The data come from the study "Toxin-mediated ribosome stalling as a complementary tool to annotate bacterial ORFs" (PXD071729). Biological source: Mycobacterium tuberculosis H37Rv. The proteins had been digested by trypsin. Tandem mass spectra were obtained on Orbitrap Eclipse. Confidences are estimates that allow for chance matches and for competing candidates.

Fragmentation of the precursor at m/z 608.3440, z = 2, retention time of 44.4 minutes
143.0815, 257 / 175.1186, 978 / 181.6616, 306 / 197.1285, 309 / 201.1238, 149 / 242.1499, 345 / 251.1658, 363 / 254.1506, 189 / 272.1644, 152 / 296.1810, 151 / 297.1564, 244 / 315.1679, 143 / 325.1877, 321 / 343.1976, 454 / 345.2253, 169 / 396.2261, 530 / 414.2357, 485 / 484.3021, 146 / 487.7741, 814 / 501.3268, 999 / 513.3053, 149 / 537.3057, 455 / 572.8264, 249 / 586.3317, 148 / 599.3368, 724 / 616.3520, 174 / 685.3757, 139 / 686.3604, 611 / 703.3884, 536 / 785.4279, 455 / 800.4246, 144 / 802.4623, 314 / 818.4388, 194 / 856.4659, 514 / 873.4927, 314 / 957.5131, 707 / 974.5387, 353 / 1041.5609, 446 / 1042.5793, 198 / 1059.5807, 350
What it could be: {"AAVTAVSDAVRR": "confident"}
Mass error: +0.3 ppm
Explained intensity: 79%
Protein: Chaperone protein ClpB (clpB, P9WPD1)
Precursor neutral mass: 1214.673 Da
Fragment annotation:
m/z 143.08: b2
m/z 175.12: y1
m/z 201.12: internal-VT
m/z 242.15: b3
m/z 325.19: b4-H2O
m/z 343.20: b4
m/z 396.23: b5-H2O
m/z 414.24: b5
m/z 484.30: y4-NH3
m/z 487.77: y9^2
m/z 501.33: y4
m/z 513.31: b6
m/z 537.31: y10^2
m/z 572.83: y11^2
m/z 599.34: precursor-H2O^2
m/z 616.35: y5
m/z 685.38: y6-H2O
m/z 686.36: y6-NH3
m/z 703.39: y6
m/z 785.43: y7-NH3
m/z 802.46: y7
m/z 856.47: y8-NH3
m/z 873.49: y8
m/z 957.51: y9-NH3
m/z 974.54: y9
m/z 1041.56: b11